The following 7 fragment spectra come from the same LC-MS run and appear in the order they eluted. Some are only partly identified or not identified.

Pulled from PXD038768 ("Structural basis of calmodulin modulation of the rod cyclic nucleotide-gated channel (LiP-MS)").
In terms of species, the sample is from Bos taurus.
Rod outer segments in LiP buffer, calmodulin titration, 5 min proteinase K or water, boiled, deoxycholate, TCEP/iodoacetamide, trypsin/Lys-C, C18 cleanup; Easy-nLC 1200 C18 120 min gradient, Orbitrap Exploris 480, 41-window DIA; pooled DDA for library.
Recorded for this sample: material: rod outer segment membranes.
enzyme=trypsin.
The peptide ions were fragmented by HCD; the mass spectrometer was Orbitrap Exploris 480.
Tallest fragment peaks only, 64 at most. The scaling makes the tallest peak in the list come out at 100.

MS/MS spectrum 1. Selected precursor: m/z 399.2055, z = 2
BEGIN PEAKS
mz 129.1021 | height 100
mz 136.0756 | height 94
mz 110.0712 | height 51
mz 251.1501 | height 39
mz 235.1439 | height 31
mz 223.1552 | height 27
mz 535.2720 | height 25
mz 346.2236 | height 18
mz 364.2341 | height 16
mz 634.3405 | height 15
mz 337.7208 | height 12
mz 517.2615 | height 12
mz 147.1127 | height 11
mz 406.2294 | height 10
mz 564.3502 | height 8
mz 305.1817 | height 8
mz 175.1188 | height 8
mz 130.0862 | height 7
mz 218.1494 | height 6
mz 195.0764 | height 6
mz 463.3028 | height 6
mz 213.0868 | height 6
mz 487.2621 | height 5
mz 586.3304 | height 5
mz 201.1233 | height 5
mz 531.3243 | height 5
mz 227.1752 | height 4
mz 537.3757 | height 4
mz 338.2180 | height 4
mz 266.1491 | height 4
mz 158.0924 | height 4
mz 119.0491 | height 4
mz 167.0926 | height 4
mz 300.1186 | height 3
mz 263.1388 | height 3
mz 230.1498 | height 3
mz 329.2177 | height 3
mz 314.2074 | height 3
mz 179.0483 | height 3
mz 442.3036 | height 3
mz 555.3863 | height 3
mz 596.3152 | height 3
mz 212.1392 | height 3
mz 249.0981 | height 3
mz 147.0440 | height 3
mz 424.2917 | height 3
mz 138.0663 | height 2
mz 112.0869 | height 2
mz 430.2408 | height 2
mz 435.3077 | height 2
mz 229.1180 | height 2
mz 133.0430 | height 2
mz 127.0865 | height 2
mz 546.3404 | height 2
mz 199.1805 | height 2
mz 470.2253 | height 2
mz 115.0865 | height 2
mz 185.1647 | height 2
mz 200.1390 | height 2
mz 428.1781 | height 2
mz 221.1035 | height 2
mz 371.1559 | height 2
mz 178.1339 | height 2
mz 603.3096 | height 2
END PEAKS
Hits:
  YVETSAK - very strong, 99%
Precursor mass error: -0.3 ppm
Share of listed intensity explained: 51%
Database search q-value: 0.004
Order not fixed by the main ion series: none
Assigned peaks:
- 129.1021: y1-H2O
- 130.0862: y1-NH3
- 136.0756: immonium Y
- 147.1127: y1
- 200.1390: y2-H2O
- 201.1233: y2-NH3
- 218.1494: y2
- 235.1439: a2
- 263.1388: b2
- 305.1817: y3
- 406.2294: y4
- 517.2615: y5-H2O
- 535.2720: y5
- 634.3405: y6

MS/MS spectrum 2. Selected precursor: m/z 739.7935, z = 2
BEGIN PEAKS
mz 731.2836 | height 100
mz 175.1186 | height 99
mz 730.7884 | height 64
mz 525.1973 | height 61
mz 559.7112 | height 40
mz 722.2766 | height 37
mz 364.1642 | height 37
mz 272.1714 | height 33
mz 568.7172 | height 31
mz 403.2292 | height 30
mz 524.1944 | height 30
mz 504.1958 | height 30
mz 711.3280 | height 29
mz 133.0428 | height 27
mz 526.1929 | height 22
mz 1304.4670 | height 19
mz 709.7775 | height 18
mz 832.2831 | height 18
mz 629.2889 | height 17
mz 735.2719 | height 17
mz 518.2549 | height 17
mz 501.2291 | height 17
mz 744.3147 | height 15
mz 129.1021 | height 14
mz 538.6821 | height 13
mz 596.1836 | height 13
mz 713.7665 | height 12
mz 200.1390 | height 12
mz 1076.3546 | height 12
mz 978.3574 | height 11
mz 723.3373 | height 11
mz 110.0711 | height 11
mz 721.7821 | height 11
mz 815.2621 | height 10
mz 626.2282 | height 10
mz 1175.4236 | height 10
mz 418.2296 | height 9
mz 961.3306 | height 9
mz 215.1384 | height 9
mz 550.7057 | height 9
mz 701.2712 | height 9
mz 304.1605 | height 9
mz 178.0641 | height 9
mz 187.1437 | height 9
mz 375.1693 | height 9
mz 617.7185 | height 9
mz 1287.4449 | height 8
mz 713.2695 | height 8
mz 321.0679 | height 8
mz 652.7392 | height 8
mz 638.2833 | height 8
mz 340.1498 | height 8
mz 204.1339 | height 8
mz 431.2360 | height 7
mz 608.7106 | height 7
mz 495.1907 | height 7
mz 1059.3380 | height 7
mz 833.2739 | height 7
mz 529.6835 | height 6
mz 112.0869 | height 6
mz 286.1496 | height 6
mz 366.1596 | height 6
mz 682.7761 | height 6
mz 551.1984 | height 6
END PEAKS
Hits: none found

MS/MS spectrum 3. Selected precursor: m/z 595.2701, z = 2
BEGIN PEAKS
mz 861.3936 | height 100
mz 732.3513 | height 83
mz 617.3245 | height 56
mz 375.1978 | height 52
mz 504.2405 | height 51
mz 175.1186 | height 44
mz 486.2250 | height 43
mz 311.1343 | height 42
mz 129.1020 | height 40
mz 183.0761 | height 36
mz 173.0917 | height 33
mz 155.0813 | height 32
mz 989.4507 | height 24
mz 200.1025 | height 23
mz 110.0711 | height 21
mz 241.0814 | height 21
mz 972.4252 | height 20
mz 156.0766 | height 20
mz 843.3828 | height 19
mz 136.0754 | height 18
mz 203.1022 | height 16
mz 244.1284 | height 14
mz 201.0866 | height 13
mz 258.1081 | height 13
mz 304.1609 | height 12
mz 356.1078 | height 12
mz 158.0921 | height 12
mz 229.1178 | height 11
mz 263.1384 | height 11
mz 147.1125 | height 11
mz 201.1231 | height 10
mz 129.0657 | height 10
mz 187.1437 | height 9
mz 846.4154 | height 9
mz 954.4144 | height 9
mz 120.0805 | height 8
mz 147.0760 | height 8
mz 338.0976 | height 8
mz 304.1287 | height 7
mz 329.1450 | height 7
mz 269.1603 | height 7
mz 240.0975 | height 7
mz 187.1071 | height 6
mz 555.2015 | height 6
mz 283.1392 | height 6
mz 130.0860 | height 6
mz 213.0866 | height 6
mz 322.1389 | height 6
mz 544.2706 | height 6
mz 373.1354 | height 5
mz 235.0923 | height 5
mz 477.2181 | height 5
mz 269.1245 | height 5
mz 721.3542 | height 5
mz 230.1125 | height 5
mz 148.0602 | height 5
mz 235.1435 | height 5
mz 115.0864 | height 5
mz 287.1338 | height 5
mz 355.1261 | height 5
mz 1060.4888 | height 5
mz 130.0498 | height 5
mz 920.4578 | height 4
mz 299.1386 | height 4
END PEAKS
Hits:
  EAQEDLEAER - very strong, 99%
Precursor mass error: -0.2 ppm
Share of listed intensity explained: 66%
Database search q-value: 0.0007
Source protein: Myosin heavy chain 14 (MYH14, A0AAA9S4Q7)
Order not fixed by the main ion series: none
Assigned peaks:
- 158.0921: y1-NH3
- 173.0917: a2
- 175.1186: y1
- 183.0761: b2-H2O
- 200.1025: int AQ
- 201.0866: b2
- 201.1231: int DL-CO
- 229.1178: int DL
- 230.1125: int QE-CO
- 240.0975: int QE-H2O
- 258.1081: int QE
- 287.1338: y2-NH3
- 304.1609: y2
- 311.1343: b3-H2O
- 329.1450: b3
- 355.1261: int QED-H2O
- 373.1354: int QED
- 375.1978: y3
- 486.2250: y4-H2O
- 504.2405: y4
- 555.2015: b5-H2O
- 617.3245: y5
- 732.3513: y6
- 843.3828: y7-H2O
- 861.3936: y7
- 972.4252: y8-NH3
- 989.4507: y8
- 1060.4888: y9

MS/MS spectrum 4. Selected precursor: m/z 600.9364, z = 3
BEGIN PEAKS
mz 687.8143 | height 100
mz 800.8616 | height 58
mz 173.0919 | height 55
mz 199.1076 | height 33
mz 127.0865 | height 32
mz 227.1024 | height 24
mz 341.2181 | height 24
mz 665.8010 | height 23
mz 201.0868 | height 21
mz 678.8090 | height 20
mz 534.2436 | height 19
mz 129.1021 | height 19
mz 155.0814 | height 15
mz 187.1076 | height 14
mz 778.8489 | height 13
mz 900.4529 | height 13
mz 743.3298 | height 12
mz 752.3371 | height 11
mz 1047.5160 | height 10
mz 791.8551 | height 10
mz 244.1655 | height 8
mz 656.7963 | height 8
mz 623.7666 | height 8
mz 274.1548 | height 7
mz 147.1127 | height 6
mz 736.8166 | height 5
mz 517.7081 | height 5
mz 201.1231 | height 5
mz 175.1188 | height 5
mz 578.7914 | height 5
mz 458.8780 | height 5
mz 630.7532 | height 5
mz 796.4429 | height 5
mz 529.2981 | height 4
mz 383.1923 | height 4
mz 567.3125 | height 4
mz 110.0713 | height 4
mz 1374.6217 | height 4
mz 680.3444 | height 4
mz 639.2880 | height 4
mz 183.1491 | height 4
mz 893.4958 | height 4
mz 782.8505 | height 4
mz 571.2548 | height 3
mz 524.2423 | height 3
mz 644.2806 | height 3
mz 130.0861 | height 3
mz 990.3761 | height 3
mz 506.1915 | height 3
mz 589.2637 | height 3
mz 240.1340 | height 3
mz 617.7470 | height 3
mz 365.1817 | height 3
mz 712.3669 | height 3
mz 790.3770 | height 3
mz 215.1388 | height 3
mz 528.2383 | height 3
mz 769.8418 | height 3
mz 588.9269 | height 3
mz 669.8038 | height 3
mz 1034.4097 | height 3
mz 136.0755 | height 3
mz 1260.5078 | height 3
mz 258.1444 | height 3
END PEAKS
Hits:
  AEPEPTEGAEGKPEPPK plus a calcium ion in place of two protons (+37.947 Da), site not determined - strong, 90%
Source protein: Brain acid soluble protein 1 (BASP1, P80724)
Assigned peaks:
- 129.1021: y1-H2O
- 130.0861: y1-NH3
- 147.1127: y1
- 173.0919: a2
- 199.1076: int PT
- 201.0868: b2
- 227.1024: int EP
- 244.1655: y2
- 341.2181: y3
- 534.2436: y15^3
- 567.3125: y5
- 617.7470: b12^2
- 639.2880: y12^2
- 678.8090: y13-H2O^2
- 687.8143: y13^2
- 743.3298: y14-H2O^2
- 752.3371: y14^2
- 791.8551: y15-H2O^2
- 800.8616: y15^2
- 1374.6217: y13

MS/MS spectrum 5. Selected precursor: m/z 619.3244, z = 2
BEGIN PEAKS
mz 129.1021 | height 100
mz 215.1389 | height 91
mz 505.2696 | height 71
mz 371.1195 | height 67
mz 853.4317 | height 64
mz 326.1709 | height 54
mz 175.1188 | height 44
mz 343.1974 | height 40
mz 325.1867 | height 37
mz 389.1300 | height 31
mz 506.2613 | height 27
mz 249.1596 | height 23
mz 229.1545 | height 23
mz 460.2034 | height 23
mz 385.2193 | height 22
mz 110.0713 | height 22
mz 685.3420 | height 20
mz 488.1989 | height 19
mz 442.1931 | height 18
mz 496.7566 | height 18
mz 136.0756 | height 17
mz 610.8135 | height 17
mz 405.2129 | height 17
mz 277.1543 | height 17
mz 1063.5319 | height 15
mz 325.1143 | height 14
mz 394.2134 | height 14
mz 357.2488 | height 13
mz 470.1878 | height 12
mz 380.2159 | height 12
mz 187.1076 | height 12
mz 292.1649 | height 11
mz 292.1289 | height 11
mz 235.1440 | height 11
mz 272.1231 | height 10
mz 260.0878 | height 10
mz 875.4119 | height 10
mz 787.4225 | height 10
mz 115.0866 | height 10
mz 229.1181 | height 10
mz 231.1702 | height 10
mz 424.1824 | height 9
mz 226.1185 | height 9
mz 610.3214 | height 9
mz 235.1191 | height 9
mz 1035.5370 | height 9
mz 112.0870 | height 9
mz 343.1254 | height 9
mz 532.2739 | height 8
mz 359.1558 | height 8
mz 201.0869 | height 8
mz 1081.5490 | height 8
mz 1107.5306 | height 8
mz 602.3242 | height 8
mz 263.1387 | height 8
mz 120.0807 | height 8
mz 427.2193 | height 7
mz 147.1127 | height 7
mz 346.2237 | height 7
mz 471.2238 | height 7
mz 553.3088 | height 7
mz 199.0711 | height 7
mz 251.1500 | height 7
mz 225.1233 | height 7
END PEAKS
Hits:
  IDRPAPHFER - very strong, 98%
Precursor mass error: -1.7 ppm
Share of listed intensity explained: 31%
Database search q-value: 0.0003
Order not fixed by the main ion series: I1-D2, P4-A5, P6-H7, F8-E9
Assigned peaks:
- 110.0713: immonium H
- 112.0870: immonium R-NH3
- 120.0807: immonium F
- 175.1188: y1
- 229.1181: b2
- 385.2193: b3
- 394.2134: b7^2
- 427.2193: y7^2
- 496.7566: y8-NH3^2
- 505.2696: y8^2
- 532.2739: b9^2
- 553.3088: b5
- 610.3214: prec-H2O^2
- 610.8135: prec-NH3^2
- 685.3420: y5
- 787.4225: b7
- 853.4317: y7
- 1035.5370: a9
- 1063.5319: b9
- 1107.5306: y9-NH3

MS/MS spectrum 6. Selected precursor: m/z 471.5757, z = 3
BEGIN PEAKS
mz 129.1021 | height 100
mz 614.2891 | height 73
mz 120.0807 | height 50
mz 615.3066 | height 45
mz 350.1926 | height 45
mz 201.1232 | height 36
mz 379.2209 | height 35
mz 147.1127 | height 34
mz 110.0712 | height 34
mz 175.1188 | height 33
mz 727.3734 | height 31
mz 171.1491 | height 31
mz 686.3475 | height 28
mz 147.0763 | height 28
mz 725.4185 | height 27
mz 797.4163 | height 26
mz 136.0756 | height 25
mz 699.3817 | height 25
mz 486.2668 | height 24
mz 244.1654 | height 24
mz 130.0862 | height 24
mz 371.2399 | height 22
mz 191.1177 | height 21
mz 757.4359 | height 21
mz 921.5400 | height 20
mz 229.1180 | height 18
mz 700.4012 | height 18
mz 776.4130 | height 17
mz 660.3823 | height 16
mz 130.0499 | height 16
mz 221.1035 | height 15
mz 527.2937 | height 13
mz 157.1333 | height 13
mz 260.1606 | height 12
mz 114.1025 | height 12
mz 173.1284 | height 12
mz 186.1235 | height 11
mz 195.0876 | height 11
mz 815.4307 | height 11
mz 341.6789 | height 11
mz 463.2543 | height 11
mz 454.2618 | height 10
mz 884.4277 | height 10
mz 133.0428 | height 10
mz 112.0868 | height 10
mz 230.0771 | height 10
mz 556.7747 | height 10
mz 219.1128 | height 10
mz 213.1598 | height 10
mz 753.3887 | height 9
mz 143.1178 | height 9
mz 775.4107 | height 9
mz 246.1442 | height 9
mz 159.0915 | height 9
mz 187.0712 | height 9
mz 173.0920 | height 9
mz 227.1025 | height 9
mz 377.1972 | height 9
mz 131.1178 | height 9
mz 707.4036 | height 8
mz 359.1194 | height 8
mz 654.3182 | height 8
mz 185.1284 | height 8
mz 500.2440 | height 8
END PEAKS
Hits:
  RSRESLSVDVVK and a calcium ion in place of two protons (+37.947 Da), position not fixed by the fragments - weak, 40%
  QGQKGDSGVTGPPGK - very weak, 10%
  anything else - weak, 50%
Another sequence also explains some of the peaks.
Assigned peaks, assuming the first:
- 112.0868: immonium R-NH3
- 129.1021: y1-H2O
- 130.0862: y1-NH3
- 147.1127: y1
- 173.1284: y3^2
- 797.4163: y7
- 884.4277: y8

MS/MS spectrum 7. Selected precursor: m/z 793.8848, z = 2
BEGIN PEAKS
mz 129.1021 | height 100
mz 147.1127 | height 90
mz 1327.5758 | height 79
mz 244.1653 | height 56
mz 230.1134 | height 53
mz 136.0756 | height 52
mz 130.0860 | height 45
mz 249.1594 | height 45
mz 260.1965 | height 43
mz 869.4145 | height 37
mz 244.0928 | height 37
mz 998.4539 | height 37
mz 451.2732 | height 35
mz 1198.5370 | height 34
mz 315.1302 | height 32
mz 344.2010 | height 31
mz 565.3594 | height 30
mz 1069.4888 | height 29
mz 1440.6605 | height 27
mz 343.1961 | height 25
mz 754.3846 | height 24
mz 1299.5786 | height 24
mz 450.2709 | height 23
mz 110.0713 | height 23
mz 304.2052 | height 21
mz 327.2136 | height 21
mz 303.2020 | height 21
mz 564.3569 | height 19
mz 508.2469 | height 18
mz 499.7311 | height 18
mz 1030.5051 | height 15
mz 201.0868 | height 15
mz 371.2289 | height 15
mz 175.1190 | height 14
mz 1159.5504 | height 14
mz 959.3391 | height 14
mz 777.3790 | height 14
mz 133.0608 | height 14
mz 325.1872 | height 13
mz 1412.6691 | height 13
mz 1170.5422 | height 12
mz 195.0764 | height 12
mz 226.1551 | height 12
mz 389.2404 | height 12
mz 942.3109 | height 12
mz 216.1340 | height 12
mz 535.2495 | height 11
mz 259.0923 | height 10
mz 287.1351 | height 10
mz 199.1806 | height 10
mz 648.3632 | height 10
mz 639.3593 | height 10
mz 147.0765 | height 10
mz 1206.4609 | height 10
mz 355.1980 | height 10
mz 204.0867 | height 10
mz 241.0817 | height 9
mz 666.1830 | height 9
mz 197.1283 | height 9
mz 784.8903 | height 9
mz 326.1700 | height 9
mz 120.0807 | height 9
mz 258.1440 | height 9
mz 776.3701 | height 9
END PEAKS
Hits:
  (+57.02)-RLPSQDDEAEELK - very weak, 30%
  anything else - moderate, 70%
Assigned peaks:
- 129.1021: y1-H2O
- 130.0860: y1-NH3
- 147.1127: y1
- 260.1965: y2
- 327.2136: b2
- 371.2289: y3-H2O
- 389.2404: y3
- 499.7311: b8^2
- 535.2495: b9^2
- 639.3593: b5
- 754.3846: b6
- 869.4145: b7
- 998.4539: b8
- 1069.4888: b9
- 1170.5422: a10
- 1198.5370: b10
- 1299.5786: a11
- 1327.5758: b11
- 1412.6691: a12
- 1440.6605: b12